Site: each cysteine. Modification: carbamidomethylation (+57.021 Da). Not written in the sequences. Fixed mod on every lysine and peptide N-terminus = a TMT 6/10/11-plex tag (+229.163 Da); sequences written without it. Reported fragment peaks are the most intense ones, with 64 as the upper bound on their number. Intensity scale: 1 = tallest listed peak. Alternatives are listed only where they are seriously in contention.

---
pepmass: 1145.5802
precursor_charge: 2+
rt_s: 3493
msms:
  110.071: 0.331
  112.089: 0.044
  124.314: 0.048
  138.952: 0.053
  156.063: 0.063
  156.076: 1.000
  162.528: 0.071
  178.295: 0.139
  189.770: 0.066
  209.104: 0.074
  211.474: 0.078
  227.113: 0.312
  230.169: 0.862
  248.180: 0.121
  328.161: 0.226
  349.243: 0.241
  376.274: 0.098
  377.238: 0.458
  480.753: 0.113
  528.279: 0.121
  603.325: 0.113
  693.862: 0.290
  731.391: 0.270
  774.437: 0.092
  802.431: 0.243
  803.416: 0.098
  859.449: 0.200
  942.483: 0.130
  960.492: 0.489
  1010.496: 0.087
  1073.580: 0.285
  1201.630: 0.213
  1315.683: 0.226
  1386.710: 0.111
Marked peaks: {"y1+": 156.076, "y2+": 227.113, "y3+": 328.161, "y5+": 528.279, "b1+": 377.238, "b3+": 603.325, "b4+": 731.391, "b5+": 802.431, "b6+": 859.449, "b7+": 960.492, "b8+": 1073.580, "b9+": 1201.630, "b10+": 1315.683, "b11+": 1386.710, "y2-H2O+": 209.104, "b7-H2O+": 942.483, "a1+": 349.243, "a5+": 774.437, "imm H": 110.071, "tag ion": 230.169}
Plausible peptides:
1) FPEQAGTLQNATTSSSLTAH - 0.99
Modified residues: only the fixed ones; Theoretical neutral mass: 2289.1440 Da; Precursor error: +0.8 ppm; Explained intensity: 81%; Bonds covered: 14 of 19; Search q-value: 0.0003; Protein: Anaphase-promoting complex subunit 1 (Anapc1, P53995); Specificity: one end was not made by the enzyme; Order not shown by the fragments: P2-E3, T12-S15, S16-L17

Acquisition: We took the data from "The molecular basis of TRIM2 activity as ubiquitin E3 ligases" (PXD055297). Species listed for the study: Homo sapiens and Mus musculus. Protease: trypsin. How were the ions fragmented? By HCD.